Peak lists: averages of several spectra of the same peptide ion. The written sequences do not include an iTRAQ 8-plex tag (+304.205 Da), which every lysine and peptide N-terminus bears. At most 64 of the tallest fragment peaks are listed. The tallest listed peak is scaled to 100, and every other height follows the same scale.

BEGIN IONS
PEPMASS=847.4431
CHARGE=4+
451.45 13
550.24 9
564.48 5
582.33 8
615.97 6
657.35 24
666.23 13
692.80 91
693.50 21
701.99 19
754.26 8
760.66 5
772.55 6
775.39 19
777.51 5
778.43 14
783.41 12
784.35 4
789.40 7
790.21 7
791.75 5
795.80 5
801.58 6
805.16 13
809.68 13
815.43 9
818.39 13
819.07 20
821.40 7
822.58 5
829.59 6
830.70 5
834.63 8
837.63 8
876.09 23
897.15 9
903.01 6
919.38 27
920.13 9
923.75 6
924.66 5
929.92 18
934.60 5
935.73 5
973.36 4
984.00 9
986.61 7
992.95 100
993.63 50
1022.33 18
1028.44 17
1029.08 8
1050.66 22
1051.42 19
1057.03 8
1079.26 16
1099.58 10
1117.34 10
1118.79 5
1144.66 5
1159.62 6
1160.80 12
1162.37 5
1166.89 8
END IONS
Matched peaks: y15^2+ 992.95, y14^2+ 919.38, y13^2+ 876.09, y16^2+ 1028.44, y17^2+ 1079.26, y4-H2O 778.43, y1 451.45, y12^2+ 818.39, b7 1099.58, y2 582.33, b6 986.61, y18^2+ 1144.66
Proposed peptide: ILNDPELMTAFSDPEVMAALQDVMK (prob. 99%)
Modified residues: only the fixed ones | Formula: C135[13C]14H244N34[15N]2O46S3 | Bond coverage: 10 of 24 | Protein's organism: Arabidopsis thaliana | Stretches of unproven order: I1-E6, P14-V23

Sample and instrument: Organism: Arabidopsis thaliana. Fragmented by CID. The fragment scans are low resolution (about ±0.5 m/z).